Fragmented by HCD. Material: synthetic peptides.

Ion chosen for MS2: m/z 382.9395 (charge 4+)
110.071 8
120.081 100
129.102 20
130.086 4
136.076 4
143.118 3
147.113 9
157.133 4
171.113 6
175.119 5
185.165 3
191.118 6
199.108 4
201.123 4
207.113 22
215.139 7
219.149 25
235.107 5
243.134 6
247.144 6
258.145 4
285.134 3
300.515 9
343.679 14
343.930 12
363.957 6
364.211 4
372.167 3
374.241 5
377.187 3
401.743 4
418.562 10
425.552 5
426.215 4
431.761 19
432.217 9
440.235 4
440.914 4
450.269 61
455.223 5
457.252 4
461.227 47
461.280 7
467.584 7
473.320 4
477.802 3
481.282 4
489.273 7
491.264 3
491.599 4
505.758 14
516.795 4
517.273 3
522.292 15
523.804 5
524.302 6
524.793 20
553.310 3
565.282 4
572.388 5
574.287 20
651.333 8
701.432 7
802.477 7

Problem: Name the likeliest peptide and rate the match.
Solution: FSFHSC(+57.02)NFKVQK
Posterior probability: 99%

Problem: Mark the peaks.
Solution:
147.11,y1+
374.24,y3+
505.76,y8++
574.29,y9++
432.22,y10+++
461.23,y11+++
235.11,b2+
129.10,y1-H2O+
130.09,y1-NH3+
258.15,y2-NH3+
565.28,y9-H2O++
207.11,a2+
372.17,int SFH
110.07,H immonium
120.08,F immonium